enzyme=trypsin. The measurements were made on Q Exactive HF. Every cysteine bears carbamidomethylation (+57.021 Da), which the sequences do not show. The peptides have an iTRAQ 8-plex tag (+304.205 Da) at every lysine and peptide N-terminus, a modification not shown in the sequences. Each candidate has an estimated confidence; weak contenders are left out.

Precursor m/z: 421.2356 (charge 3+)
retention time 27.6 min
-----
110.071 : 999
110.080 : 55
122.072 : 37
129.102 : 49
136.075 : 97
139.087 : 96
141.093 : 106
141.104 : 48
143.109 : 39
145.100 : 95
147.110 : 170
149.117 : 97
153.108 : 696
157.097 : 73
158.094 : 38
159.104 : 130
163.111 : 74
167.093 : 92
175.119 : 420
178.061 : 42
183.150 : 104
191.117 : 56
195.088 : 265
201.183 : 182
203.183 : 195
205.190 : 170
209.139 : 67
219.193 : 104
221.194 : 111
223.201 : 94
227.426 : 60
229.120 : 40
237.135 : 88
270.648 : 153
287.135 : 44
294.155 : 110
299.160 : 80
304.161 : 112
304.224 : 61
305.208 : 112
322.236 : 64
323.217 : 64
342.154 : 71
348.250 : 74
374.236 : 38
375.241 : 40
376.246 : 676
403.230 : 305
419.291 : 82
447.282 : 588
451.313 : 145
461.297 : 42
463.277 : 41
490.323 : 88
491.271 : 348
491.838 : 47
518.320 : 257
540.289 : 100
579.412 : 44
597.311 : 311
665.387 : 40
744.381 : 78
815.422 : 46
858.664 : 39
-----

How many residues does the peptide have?
Its length is 9 residues.

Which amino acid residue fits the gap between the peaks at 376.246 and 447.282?
The interval measures 71.036 and matches alanine (A), residue mass 71.037.

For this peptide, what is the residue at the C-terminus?
R (arginine).

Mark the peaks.
110.071 imm. H | 158.094 y_1-NH3 | 167.093 internal-GH-CO | 175.119 y_1 | 195.088 internal-GH | 209.139 internal-HV-CO | 229.120 internal-VE | 237.135 internal-HV | 270.648 y_4 2+ | 287.135 y_2-NH3 | 294.155 internal-GHV | 299.160 y_5 2+ | 304.161 y_2 | 342.154 internal-FGH | 348.250 a_1 | 376.246 b_1 | 403.230 y_3 | 419.291 a_2 | 447.282 b_2 | 490.323 a_3 | 518.320 b_3 | 540.289 y_4 | 597.311 y_5 | 665.387 b_4 | 744.381 y_6 | 815.422 y_7

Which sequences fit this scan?
AAAFGHVER
Chance of being right: 99%
Other possibilities: none close